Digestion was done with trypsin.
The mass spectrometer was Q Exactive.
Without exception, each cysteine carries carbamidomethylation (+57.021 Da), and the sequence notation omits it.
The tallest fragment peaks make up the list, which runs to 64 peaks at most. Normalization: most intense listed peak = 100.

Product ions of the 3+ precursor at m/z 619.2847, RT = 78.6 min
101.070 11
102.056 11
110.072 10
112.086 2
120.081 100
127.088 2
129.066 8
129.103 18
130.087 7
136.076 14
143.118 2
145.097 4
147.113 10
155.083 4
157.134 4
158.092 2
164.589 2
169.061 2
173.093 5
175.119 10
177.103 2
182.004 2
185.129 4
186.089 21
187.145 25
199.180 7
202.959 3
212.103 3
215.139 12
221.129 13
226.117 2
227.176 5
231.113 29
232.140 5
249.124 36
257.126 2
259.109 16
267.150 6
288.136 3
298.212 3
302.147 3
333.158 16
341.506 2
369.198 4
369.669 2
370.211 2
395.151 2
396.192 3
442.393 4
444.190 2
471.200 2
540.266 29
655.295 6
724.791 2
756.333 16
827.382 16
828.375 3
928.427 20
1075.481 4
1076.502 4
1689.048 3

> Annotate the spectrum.
y1 +R at 175.119, y2 +G at 232.140, y3 +H at 369.198, y5 +GN at 540.266, y6 +D at 655.295, y7 +T at 756.333, y8 +A at 827.382, y10 +FT at 1075.481, b8 at 928.427, y1-17 at 158.092, y7-18^2 at 369.669, b2-18 at 259.109, b4-18 at 444.190, a1 at 102.056, a2 at 249.124, int(AT-28) at 145.097, int(AT-18) at 155.083, int(AT) at 173.093, int(GQ) at 186.089, int(GQA) at 257.126, int(FGQ) at 333.158, int(TFF) at 396.192, imm(Q) at 101.070, imm(H) at 110.072, imm(R-17) at 112.086, imm(F) at 120.081

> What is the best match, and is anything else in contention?
  EFGQATFFTATDGNHGR: very strong, 99%

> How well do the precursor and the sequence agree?
m/z (calc) = 619.2835; error = +2.0 ppm.

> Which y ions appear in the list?
y1, y2, y3, y5, y6, y7, y8 and y10.

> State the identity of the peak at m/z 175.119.
Ion y1 is the peak at m/z 175.119: the last residue (R), charge 1+.